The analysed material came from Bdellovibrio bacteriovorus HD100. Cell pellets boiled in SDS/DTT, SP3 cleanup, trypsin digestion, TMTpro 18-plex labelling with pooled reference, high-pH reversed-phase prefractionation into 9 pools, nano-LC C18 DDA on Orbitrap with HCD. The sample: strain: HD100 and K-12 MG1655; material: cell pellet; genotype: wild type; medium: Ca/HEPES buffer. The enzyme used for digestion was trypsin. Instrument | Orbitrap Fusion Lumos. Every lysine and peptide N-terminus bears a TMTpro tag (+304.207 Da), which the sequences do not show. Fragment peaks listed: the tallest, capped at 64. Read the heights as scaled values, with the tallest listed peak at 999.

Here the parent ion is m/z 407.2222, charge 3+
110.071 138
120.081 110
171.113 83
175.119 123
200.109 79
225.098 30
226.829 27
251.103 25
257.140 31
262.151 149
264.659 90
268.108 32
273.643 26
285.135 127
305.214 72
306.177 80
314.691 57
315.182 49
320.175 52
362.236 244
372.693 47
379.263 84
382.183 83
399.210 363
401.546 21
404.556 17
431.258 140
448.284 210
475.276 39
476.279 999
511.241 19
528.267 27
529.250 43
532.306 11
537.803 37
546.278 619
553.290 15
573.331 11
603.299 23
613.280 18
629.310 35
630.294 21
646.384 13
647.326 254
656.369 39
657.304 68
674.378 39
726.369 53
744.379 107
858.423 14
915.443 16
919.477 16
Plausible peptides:
1) GNPTFHSR, almost certain
Modifications: only the fixed ones; Molecular formula: C47[13C]7H83N15[15N]2O15; Mass error: +1.4 ppm; Bond coverage: 7 of 7; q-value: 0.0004; Protein's organism: Bdellovibrio bacteriovorus; Measured neutral mass: 1218.645 Da; Residues whose order the peaks leave open: none
Fragment assignments: 110.071 imm H | 120.081 imm F | 175.119 y1 | 200.109 y3++ | 225.098 internal-HS | 257.140 internal-FH-CO | 262.151 y2 | 273.643 y4++ | 285.135 internal-FH | 305.214 cleaved tag | 362.236 b1 | 372.693 y6++ | 382.183 y3-NH3 | 399.210 y3 | 401.546 prec-NH3+++ | 448.284 a2 | 476.279 b2 | 528.267 y4-H2O | 529.250 y4-NH3 | 546.278 y4 | 573.331 b3 | 629.310 y5-H2O | 630.294 y5-NH3 | 646.384 a4 | 647.326 y5 | 656.369 b4-H2O | 674.378 b4 | 726.369 y6-H2O | 744.379 y6 | 858.423 y7